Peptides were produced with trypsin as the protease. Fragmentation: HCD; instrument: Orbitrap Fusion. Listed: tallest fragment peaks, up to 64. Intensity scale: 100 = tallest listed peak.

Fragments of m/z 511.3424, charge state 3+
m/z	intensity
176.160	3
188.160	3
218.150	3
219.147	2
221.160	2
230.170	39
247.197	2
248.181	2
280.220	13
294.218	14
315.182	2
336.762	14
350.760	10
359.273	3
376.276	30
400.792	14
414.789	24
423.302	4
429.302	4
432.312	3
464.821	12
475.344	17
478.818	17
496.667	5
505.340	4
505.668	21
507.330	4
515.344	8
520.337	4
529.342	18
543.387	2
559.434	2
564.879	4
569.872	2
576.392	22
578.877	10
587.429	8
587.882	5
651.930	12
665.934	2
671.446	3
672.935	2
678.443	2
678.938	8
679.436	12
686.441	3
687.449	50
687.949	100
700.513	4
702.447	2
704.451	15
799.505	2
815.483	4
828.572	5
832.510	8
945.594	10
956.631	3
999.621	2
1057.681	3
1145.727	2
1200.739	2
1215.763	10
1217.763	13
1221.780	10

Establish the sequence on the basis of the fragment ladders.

The precursor ion at m/z 511.3424 carries charge 3+, so its neutral mass is 1531.005 Da.

y fragments, read from the C-terminus, starting with one water and one proton (19.018):
y1 376.276: +357.258 = K(+229.16)
y2 475.344: +99.068 = V
y3 576.392: +101.048 = T
y4 704.451: +128.059 = Q
y5 832.510: +128.059 = Q
y6 945.594: +113.084 = L/I
Mass difference, last y ion to MH+: 586.42 = K(+229.16) with the terminal +229.16

In the b series, reading runs from the N-terminus and begins at a proton (1.007):
b1 587.429: +586.422 = K(+229.16) with the terminal +229.16
b2 700.513: +113.084 = L/I
b3 828.572: +128.059 = Q
b4 956.631: +128.059 = Q
b5 1057.681: +101.050 = T
MH+ less water exceeds the last b ion by 456.32, corresponding to maybe K(+229.16) + V; order not shown

Sequence matched: (+229.16)-K(+229.16)LQQTVK(+229.16) (theoretical mass 1531.007 Da). Telling L from I takes more than these masses.

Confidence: very strong, 99%
Peak assignments:
ion	m/z
whole tag	230.170
b1++	294.218
b2++	350.760
y1+	376.276
b3++	414.789
y2+	475.344
b4++	478.818
prec-H2O+++	505.340
prec-NH3+++	505.668
b5-H2O++	520.337
b5++	529.342
a1+	559.434
b6-H2O++	569.872
y3+	576.392
b6++	578.877
b1+	587.429
y4-H2O+	686.441
b2+	700.513
y4+	704.451
y5-NH3+	815.483
b3+	828.572
y5+	832.510
y6+	945.594
b4+	956.631
b5+	1057.681